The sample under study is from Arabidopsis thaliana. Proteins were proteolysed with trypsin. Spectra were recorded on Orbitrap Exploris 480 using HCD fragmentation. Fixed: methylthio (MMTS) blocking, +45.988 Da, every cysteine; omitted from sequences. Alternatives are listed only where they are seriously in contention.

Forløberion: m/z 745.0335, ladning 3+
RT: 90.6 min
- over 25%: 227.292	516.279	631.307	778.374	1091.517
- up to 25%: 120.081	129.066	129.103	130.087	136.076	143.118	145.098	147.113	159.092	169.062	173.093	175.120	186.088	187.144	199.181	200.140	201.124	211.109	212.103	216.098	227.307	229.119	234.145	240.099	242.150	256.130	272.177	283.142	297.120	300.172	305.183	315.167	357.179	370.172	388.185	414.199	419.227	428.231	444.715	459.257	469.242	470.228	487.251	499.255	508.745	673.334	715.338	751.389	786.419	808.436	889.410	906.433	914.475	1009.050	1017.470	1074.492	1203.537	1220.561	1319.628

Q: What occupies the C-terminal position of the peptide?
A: Lysine (K)

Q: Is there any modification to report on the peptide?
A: None.

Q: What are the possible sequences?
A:
1. ATTNVWLQVEGQQFDPNASK (confidence 99%)

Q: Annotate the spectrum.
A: y1 147.113 | y2 234.145 | y3 305.183 | y4 419.227 | y5 516.279 | y6 631.307 | y7 778.374 | y8 906.433 | y10 1091.517 | y11 1220.561 | y12 1319.628 | b2 173.093 | b4 388.185 | b5 487.251 | b6 673.334 | b7 786.419 | b8 914.475 | y1-H2O 129.103 | y1-NH3 130.087 | y5-NH3 499.255 | y8-NH3 889.410 | y8-H2O²⁺ 444.715 | y9-NH3 1017.470 | y9-H2O²⁺ 508.745 | y10-NH3 1074.492 | y11-NH3 1203.537 | y13-H2O²⁺ 715.338 | b3-H2O 256.130 | b4-H2O 370.172 | b5-H2O 469.242 | b5-NH3 470.228 | a2 145.098 | a5 459.257 | internal GQ 186.088 | internal VE-CO 201.124 | internal VE-H2O 211.109 | internal PN 212.103 | internal TN 216.098 | internal VE 229.119 | internal LQ 242.150 | internal WL-CO 272.177 | internal PNA 283.142 | internal WL 300.172 | internal TNV 315.167 | internal QVE 357.179 | internal QVEG 414.199 | internal WLQ 428.231 | Imm-F 120.081 | Imm-W 159.092

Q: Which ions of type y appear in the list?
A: y1, y2, y3, y4, y5, y6, y7, y8, y10, y11 and y12.

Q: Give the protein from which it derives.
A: Glutathione S-transferase F8, chloroplastic (GSTF8, Q96266), residues 144 to 163; it is shared, with other genes numbering 4.

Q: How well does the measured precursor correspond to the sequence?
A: From the calculated m/z, 745.0343, an error of -1.1 ppm follows.

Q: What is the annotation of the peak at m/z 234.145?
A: m/z 234.145 represents y2, namely the last 2 residues (SK), charge 1+.